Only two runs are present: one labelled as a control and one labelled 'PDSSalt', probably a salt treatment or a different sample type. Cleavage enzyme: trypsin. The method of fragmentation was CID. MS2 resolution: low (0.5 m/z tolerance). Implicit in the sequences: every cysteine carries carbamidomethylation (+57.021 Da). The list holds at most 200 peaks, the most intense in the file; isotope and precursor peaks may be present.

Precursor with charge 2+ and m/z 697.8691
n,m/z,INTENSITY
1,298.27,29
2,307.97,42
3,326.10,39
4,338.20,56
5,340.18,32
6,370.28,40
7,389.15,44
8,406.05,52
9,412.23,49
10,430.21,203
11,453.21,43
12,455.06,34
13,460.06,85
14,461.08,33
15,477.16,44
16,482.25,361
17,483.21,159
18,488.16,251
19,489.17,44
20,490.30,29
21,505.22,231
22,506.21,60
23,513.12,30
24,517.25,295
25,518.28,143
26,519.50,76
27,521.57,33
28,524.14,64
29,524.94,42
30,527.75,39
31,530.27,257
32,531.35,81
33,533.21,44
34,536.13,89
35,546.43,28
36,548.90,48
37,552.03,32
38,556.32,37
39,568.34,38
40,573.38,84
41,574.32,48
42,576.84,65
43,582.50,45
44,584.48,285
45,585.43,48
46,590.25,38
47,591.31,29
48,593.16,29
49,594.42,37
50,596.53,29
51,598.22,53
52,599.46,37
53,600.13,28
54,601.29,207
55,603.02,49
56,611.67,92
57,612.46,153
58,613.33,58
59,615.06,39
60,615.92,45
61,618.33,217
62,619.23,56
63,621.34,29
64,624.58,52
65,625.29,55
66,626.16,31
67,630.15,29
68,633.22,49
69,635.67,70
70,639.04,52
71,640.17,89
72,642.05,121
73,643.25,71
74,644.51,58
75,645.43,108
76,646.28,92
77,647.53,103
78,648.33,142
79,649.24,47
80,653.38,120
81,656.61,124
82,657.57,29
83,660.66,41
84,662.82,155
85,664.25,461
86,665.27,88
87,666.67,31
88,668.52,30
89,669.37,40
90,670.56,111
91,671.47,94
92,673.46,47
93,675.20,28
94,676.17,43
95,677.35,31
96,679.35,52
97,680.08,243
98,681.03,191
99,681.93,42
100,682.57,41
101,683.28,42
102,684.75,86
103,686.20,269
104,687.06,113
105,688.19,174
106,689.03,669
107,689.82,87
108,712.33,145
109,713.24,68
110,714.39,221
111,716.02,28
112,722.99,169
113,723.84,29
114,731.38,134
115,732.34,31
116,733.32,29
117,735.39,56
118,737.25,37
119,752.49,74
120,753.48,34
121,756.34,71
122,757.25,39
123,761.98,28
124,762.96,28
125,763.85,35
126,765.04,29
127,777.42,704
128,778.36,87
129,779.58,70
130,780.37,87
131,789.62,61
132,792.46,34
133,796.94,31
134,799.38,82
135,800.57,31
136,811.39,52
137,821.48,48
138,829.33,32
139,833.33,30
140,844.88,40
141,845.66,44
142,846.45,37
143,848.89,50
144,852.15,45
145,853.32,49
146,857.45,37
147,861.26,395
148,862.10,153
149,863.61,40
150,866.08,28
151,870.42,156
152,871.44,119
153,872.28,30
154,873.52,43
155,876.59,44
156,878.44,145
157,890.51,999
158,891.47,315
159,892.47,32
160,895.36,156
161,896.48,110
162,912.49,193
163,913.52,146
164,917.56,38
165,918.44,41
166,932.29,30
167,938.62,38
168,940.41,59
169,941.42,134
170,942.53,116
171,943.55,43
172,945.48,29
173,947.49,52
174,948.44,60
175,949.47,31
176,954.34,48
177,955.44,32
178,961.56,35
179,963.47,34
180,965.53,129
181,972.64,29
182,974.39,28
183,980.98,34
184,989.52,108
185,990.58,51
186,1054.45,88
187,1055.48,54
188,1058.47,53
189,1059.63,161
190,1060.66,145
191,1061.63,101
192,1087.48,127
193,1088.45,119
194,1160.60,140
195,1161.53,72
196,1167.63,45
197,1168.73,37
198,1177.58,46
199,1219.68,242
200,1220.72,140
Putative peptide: YAGNVIIFSPDAK
Conf.: very strong
Alternative assignments: none
Theoretical neutral mass: 1393.7242 Da; Matched intensity: 33%; Observed mass: 1393.724 Da
Labelled peaks: b4-NH3 (389.15) | y4-H2O (412.23) | y4 (430.21) | b5-NH3 (488.16) | b5-NH3 13C (489.17) | b5 (505.22) | b5 13C (506.21) | y5 (517.25) | b6-NH3 (601.29) | b6 (618.33) | b6 13C (619.23) | y6 (664.25) | y6 13C (665.27) | parent-H2O(2+) (689.03) | b7-NH3 (714.39) | b7 (731.38) | b7 13C (732.34) | y7 (777.42) | y7 13C (778.36) | b8 (878.44) | y8 (890.51) | y8 13C (891.47) | b9-H2O (947.49) | b9-NH3 (948.44) | b9-NH3 13C (949.47) | b9 (965.53) | y9 (989.52) | y9 13C (990.58) | y11 (1160.60) | y11 13C (1161.53) | b11 (1177.58)